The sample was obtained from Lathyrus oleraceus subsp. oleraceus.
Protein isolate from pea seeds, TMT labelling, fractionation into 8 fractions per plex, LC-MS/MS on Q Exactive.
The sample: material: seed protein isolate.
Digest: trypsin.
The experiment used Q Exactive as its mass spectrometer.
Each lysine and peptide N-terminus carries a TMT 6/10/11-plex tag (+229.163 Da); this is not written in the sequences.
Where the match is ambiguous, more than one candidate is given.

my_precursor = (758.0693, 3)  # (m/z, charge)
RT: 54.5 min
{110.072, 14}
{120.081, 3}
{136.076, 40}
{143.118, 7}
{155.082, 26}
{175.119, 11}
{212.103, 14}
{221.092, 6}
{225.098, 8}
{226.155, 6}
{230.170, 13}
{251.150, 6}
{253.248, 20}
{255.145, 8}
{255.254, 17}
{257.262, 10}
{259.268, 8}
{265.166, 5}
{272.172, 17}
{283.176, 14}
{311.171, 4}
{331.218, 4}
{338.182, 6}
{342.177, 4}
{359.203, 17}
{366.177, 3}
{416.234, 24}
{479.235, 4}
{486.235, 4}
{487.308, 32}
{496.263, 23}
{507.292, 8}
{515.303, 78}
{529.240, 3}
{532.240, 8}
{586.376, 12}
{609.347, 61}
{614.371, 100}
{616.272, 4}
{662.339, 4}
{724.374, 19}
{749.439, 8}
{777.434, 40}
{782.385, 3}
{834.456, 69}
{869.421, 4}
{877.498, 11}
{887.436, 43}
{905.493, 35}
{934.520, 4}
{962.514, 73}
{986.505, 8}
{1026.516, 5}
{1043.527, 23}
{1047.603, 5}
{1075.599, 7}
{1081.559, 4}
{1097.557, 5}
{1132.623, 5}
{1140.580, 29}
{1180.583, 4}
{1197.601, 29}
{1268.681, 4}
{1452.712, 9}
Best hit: EGVVYGAGIGPGVYDIHSPR
Match confidence: 0.99
Chemical formula: C100[13C]4H159N26[15N]O30; Monoisotopic mass: 2271.1851 Da; Mass error: +0.4 ppm; Intensity explained: 88%; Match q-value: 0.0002; From protein: 5-methyltetrahydropteroyltriglutamate--homocysteine S-methyltransferase (KIW84_032937, A0A068LJH6)
Peaks accounted for: 614.371 [b4]; 515.303 [b3]; 962.514 [b8]; 834.456 [b6]; 609.347 [y5]; 887.436 [y7]; 777.434 [b5]; 136.076 [immonium Y]; 905.493 [b7]; 487.308 [a3]; 1197.601 [y11]; 1140.580 [y10]; 155.082 [int. GP]; 416.234 [b2]; 496.263 [y4]; 1043.527 [y9]; 724.374 [y6]; 359.203 [y3]; 272.172 [y2]; 212.103 [int. GPG]; 110.072 [immonium H]; 230.170 [intact tag]; 586.376 [a4]; 175.119 [y1]; 877.498 [a7]; 749.439 [a5]; 532.240 [int. PGVYD]; 255.145 [y2-NH3]; 225.098 [int. HS]; 986.505 [y8]; 1075.599 [b9]; 221.092 [int. YG]; 338.182 [int. IHS]; 251.150 [int. IH]; 1047.603 [a9]; 1132.623 [b10]; 331.218 [a1]; 479.235 [y4-NH3]; 342.177 [y3-NH3]; 934.520 [a8]; 1268.681 [b12-H2O]; 869.421 [y7-H2O]; 1180.583 [y11-NH3]; 311.171 [int. GPGV]; 366.177 [int. DIH]; 529.240 [int. YDIH]